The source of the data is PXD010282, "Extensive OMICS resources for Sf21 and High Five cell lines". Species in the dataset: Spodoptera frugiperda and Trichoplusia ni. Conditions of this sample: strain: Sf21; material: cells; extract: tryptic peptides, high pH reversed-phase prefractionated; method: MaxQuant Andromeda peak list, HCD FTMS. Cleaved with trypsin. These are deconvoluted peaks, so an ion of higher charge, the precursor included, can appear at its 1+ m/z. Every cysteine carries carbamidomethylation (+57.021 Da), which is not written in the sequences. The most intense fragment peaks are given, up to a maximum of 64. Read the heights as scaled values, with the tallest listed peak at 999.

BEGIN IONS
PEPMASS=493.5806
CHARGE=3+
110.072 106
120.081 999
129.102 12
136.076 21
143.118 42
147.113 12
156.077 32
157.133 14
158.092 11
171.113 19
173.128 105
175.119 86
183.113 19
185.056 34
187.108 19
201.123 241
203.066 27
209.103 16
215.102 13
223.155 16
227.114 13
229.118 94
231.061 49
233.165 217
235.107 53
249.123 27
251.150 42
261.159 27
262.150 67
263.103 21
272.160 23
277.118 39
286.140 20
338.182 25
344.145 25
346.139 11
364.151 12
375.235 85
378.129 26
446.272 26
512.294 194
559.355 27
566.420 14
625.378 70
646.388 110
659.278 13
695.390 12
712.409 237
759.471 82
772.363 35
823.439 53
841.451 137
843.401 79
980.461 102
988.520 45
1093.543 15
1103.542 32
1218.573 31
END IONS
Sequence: FLDDFESLHLSR
Certainty: 0.99
Elemental formula: C67H99N17O21 | Calculated monoisotopic mass: 1477.7201 Da | Backbone bonds with an ion: 10 of 11 | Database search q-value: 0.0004 | Observed mass: 1477.720 Da | Order taken from the database: F1-L2
Peaks accounted for: [(175.12, "y1+ +R"), (262.15, "y2+ +S"), (375.24, "y3+ +L"), (512.29, "y4+ +H"), (625.38, "y5+ +L"), (712.41, "y6+ +S"), (841.45, "y7+ +E"), (988.52, "y8+ +F"), (1103.54, "y9+ +D"), (1218.57, "y10+ +D"), (261.16, "b2+ +FL"), (158.09, "y1-NH3+"), (823.44, "y7-H2O+"), (233.17, "a2+"), (173.13, "internal-SL-CO"), (183.11, "internal-SL-H2O"), (201.12, "internal-SL"), (203.07, "internal-DD-CO"), (223.16, "internal-LH-CO"), (229.12, "internal-LD"), (231.06, "internal-DD"), (235.11, "internal-DF-CO"), (249.12, "internal-FE-CO"), (251.15, "internal-LH"), (263.10, "internal-DF"), (277.12, "internal-FE"), (338.18, "internal-SLH"), (344.15, "internal-LDD"), (346.14, "internal-FES-H2O"), (364.15, "internal-FES"), (378.13, "internal-DDF"), (110.07, "imm H"), (120.08, "imm F")]